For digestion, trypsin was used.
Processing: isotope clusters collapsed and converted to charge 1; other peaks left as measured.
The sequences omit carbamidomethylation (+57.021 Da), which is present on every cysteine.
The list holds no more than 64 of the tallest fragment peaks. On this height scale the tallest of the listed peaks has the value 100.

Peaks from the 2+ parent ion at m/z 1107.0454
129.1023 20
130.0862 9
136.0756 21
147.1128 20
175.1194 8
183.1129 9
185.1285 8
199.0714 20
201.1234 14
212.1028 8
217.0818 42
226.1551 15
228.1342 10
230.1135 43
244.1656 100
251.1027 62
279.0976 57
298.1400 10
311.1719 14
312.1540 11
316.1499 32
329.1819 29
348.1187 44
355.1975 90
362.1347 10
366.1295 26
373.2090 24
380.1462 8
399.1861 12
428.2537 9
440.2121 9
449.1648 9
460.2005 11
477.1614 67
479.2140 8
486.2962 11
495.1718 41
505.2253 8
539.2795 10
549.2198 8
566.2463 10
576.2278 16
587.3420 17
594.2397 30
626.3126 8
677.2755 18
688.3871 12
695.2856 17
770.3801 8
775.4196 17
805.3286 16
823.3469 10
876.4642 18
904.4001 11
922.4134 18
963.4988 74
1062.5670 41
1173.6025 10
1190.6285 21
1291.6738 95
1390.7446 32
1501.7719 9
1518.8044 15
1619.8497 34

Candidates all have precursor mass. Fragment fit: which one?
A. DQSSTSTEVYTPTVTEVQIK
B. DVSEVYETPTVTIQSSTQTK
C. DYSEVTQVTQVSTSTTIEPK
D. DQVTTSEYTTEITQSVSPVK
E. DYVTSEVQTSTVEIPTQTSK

Answer: C
Matched b and y ions: 1 for A, 1 for B, 22 for C, 1 for D and 9 for E.

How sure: very high
Fragment assignments:
y(1)-H2O: 129.1023
y(1)-NH3: 130.0862
imm(Y): 136.0756
y(1): 147.1128
int. VT-H2O: 183.1129
int. SE-H2O: 199.0714
int. VT: 201.1234
int. TQ-H2O: 212.1028
int. SE: 217.0818
y(2)-H2O: 226.1551
int. QV: 228.1342
int. TQ: 230.1135
y(2): 244.1656
a(2): 251.1027
b(2): 279.0976
int. SEV-H2O: 298.1400
int. VTQ-H2O: 311.1719
int. SEV: 316.1499
int. VTQ: 329.1819
b(3)-H2O: 348.1187
y(3)-H2O: 355.1975
int. YSE-H2O: 362.1347
b(3): 366.1295
y(3): 373.2090
int. YSE: 380.1462
int. VTQV: 428.2537
b(4)-H2O: 477.1614
int. YSEV: 479.2140
y(4): 486.2962
b(4): 495.1718
a(5): 566.2463
b(5)-H2O: 576.2278
y(5): 587.3420
b(5): 594.2397
b(6)-H2O: 677.2755
y(6): 688.3871
b(6): 695.2856
y(7): 775.4196
b(7)-H2O: 805.3286
b(7): 823.3469
y(8): 876.4642
b(8)-H2O: 904.4001
b(8): 922.4134
y(9): 963.4988
y(10): 1062.5670
y(11)-NH3: 1173.6025
y(11): 1190.6285
y(12): 1291.6738
y(13): 1390.7446
y(14)-NH3: 1501.7719
y(14): 1518.8044
y(15): 1619.8497